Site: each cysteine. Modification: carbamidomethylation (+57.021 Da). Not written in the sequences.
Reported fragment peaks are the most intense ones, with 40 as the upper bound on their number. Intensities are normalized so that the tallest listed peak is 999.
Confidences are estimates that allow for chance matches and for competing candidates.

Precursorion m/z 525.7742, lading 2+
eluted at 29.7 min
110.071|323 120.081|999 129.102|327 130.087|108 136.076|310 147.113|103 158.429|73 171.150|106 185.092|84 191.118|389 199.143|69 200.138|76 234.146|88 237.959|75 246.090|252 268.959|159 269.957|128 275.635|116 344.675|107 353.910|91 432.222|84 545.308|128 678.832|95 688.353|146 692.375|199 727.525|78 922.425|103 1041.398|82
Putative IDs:
* MNIFINGNK (prob. 99%)
Mods: none; Error: +1.0 ppm; Bond coverage: 5 of 8; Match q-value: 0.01; Observed mass: 1049.534 Da
Peaks accounted for: y1 +K 147.113 | y4 +NGN 432.222 | y5 +I 545.308 | y6 +F 692.375 | b2 +MN 246.090 | y1-18 129.102 | y1-17 130.087 | imm. F 120.081

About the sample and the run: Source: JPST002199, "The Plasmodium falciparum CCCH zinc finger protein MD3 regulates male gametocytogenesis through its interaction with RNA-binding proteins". Sample conditions: organism: Plasmodium falciparum. Enzymatic digestion was performed using trypsin. The spectra were recorded with HCD fragmentation.